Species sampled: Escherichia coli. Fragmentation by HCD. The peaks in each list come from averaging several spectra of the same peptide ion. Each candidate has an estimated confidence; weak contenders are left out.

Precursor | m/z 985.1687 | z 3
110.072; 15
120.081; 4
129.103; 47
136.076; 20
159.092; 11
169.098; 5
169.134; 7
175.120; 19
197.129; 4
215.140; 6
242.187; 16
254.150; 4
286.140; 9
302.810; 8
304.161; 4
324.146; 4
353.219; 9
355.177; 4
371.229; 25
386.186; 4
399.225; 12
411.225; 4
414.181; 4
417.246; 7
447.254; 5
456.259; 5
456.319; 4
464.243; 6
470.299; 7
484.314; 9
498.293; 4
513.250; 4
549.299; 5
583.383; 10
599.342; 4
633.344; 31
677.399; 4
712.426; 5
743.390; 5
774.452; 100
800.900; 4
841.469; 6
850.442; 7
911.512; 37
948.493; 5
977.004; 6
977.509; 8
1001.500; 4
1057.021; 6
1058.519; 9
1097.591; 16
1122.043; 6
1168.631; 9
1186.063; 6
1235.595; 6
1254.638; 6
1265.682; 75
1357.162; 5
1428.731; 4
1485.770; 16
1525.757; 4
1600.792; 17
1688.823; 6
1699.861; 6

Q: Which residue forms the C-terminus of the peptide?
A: Arginine (R).

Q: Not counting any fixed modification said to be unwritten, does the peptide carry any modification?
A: Yes, record carbamidomethylation on C8.

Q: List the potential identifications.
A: LKEIVEEC[Carbamidomethyl]GPVVDGYPAWHPFLLER
ID confidence: firm

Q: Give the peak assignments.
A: y1 at 175.12, y2 at 304.16, y3 at 417.25, y5 at 677.40, y6 at 774.45, y7 at 911.51, y7(2+) at 456.26, y8 at 1097.59, y8(2+) at 549.30, y9 at 1168.63, y10 at 1265.68, y10(2+) at 633.34, y12 at 1485.77, y12(2+) at 743.39, y13 at 1600.79, y13(2+) at 800.90, y14 at 1699.86, y14(2+) at 850.44, y16(2+) at 948.49, y17(2+) at 977.00, y18(2+) at 1057.02, y20(2+) at 1186.06, y21(2+) at 1235.60, b2 at 242.19, b3 at 371.23, b4 at 484.31, b5 at 583.38, b6 at 712.43, b7 at 841.47, b8 at 1001.50, b9 at 1058.52, b11 at 1254.64, b14 at 1525.76, b15 at 1688.82, y7-18(2+) at 447.25, b3-18 at 353.22, a4 at 456.32, int(PA) at 169.10, int(PV-28) at 169.13, int(PV) at 197.13, int(GPV) at 254.15, int(WH) at 324.15, int(PAW) at 355.18, int(PVVD) at 411.23, int(C[Carbamidomethyl]GPV) at 414.18, int(KEIV) at 470.30, imm(H) at 110.07, imm(F) at 120.08, imm(Y) at 136.08, imm(W) at 159.09, y17(2+) iso1 at 977.51

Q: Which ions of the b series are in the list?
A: b2, b3, b4, b5, b6, b7, b8, b9, b11, b14 and b15.

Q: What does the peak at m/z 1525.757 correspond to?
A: That's b14 at m/z 1525.757, in other words the first 14 residues (LKEIVEECGPVVDG), charge 1+.